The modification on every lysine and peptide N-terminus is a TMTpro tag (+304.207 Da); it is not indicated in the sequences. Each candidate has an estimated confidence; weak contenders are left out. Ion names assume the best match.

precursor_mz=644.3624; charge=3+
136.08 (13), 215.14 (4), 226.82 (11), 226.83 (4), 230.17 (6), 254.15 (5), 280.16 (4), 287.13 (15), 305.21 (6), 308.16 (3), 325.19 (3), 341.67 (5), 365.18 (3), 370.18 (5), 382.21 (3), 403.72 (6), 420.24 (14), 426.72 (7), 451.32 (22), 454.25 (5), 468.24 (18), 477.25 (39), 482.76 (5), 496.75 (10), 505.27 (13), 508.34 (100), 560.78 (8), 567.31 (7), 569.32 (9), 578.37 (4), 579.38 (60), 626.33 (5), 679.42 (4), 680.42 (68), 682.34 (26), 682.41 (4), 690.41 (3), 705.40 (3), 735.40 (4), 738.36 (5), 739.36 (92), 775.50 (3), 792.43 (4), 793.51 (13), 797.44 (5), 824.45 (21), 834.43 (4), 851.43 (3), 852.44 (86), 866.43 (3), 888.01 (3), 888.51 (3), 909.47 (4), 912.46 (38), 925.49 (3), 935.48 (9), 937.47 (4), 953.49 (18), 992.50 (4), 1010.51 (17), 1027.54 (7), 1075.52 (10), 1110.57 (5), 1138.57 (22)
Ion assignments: y1 +K (451.32), y2 +G (508.34), y3 +A (579.38), y4 +T (680.42), y5 +L (793.51), b1 +D (420.24), b2 +F (567.31), b3 +D (682.34), b4 +G (739.36), b5 +L (852.44), b6 +T (953.49), b7 +G (1010.51), b8 +Q (1138.57), y5-H2O (775.50), b5-H2O (834.43), b6-H2O (935.48), b7-H2O (992.50), a5 (824.45), a6 (925.49), a8 (1110.57), int LT (215.14), int TGQ (287.13), intact tag (305.21)
Match: DFDGLTGQLTAGK, 99%
Molecular formula: C73[13C]14H141N17[15N]4O27
Mass error: -0.2 ppm
Intensity explained: 67%
Bonds covered: 12 of 12
From protein: DNA topoisomerase 1 (topA, Q6MP96)
Order taken from the database: none

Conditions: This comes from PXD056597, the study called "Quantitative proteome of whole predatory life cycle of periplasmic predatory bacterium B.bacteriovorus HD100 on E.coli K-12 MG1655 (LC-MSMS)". The sample was sourced from Bdellovibrio bacteriovorus HD100. The sample: strain: HD100 and K-12 MG1655; material: cell pellet; genotype: wild type; medium: Ca/HEPES buffer. Proteins were digested with trypsin. Tandem mass spectra were obtained on Orbitrap Fusion Lumos.